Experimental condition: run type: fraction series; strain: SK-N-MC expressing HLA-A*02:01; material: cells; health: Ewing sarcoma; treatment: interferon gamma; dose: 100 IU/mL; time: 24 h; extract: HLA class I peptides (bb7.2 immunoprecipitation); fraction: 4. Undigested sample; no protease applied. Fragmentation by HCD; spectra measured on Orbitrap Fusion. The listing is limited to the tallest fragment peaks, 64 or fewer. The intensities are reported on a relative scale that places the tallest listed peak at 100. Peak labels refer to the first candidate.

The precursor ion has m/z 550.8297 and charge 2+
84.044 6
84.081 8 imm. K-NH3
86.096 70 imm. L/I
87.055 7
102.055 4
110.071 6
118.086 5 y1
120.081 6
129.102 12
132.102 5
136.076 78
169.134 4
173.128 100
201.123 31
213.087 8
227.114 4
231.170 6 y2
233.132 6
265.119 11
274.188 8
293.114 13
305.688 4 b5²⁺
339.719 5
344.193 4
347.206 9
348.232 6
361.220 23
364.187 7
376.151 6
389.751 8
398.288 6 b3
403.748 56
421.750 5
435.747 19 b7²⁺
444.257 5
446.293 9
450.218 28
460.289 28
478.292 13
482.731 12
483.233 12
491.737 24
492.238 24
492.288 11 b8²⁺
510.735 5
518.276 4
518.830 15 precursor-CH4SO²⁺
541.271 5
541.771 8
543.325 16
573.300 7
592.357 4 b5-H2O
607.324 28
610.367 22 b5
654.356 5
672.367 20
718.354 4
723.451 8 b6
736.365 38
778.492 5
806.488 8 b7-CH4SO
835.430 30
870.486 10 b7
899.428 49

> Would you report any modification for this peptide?
Yes: oxidation on M7.

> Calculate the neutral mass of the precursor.
M = (m/z − 1.00728) × 2 = 1099.645 Da.

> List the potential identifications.
1. RLKPDIM[Oxidation]IV	secure
Looks chimeric with: SLYEM[Oxidation]VSRV, charge 2, m/z 550.28; its peaks: 201.123 [b2]; 274.188 [y2]; 361.220 [y3]; 364.187 [b3]; 460.289 [y4]; 607.324 [y5]; 736.365 [y6]; 899.428 [y7]